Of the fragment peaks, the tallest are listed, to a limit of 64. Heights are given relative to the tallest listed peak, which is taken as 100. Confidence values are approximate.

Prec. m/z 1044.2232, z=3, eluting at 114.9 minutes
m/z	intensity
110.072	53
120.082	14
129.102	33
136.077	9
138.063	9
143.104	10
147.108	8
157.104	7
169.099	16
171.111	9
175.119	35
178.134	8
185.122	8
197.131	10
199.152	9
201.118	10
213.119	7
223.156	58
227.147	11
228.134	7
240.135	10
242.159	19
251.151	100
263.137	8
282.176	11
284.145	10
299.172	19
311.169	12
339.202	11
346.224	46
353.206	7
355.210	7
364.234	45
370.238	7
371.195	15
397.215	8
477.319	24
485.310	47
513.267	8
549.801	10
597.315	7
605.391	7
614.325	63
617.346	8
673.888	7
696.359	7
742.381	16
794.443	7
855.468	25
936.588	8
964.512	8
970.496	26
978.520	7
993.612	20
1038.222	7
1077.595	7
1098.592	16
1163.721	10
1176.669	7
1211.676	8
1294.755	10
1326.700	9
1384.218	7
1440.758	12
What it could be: {"HLILKEDDIVGILETDDIKDLQPLNDR": "firm"}
Mods: none
Molecular formula: C137H228N36O47
Theoretical neutral mass: 3129.6558 Da
Precursor mass error: -2.5 ppm
Share of listed intensity explained: 59%
Bonds covered: 16 of 26
Measured neutral mass: 3129.648 Da
Residues the ladder does not order: H1-L2, K5-D8, L13-D16, P23-D26
Interpreted peaks:
y1: 175.119
y5: 614.325
y6: 742.381
y7: 855.468
y8: 970.496
y9: 1098.592
y9++: 549.801
y10: 1211.676
y11: 1326.700
y24++: 1384.218
y25++: 1440.758
b2: 251.151
b3: 364.234
b4: 477.319
b8: 964.512
b9: 1077.595
b10: 1176.669
b11++: 617.346
b12++: 673.888
b3-H2O: 346.224
a2: 223.156
prec-H2O+++: 1038.222
internal GI: 171.111
internal LN: 228.134
internal LQP: 339.202
immonium H: 110.072

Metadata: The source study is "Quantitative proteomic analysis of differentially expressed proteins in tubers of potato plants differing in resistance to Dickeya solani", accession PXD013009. The sample was prepared from Solanum tuberosum. The sample: material: tuber tissue. The digestion used trypsin. Acquisition instrument: Q Exactive.